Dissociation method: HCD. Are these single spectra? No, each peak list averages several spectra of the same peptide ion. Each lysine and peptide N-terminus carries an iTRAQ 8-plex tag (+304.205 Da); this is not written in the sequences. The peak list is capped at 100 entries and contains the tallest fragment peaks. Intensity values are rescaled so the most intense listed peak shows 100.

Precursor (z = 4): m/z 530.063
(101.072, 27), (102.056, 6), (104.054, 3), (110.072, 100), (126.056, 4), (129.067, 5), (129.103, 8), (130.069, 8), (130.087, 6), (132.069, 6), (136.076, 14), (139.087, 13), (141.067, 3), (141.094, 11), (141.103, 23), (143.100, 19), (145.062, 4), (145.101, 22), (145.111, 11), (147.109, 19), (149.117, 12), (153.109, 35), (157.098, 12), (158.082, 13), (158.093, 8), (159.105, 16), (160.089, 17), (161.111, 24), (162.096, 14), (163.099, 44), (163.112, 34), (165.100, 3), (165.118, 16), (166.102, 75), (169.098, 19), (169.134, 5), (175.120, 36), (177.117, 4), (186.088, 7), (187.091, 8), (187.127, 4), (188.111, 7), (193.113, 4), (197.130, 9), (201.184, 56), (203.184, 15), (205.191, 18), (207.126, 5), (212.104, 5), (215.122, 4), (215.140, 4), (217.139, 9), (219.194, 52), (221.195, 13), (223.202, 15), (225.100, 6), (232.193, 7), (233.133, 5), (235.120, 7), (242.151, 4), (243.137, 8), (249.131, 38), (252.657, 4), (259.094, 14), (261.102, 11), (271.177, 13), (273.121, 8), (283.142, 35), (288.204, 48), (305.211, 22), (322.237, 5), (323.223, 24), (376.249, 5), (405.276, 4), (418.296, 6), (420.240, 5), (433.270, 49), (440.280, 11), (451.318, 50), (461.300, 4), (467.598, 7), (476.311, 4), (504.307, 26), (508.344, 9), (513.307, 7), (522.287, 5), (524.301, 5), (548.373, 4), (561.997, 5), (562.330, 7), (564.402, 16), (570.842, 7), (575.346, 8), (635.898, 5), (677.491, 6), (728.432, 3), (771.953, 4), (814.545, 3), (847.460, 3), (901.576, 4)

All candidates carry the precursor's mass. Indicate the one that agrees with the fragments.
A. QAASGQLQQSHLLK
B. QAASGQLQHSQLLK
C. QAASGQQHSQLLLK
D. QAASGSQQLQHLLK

Select A (QAASGQLQQSHLLK). The counts of b and y ions that match are 13 for A, 11 for B, 11 for C and 10 for D.

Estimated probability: 99%
Fragment assignments: {"immonium Q": 101.072, "immonium H": 110.072, "int SGQ": 273.121, "whole tag": 305.211, "a1": 405.276, "b1": 433.270, "y1": 451.318, "a2": 476.311, "b2": 504.307, "y13^3": 562.330, "y2": 564.402, "y7-17^2": 570.842, "b3": 575.346, "y8^2": 635.898, "y3": 677.491, "y10^2": 728.432, "y11^2": 771.953, "y4": 814.545, "b6": 847.460, "y5": 901.576}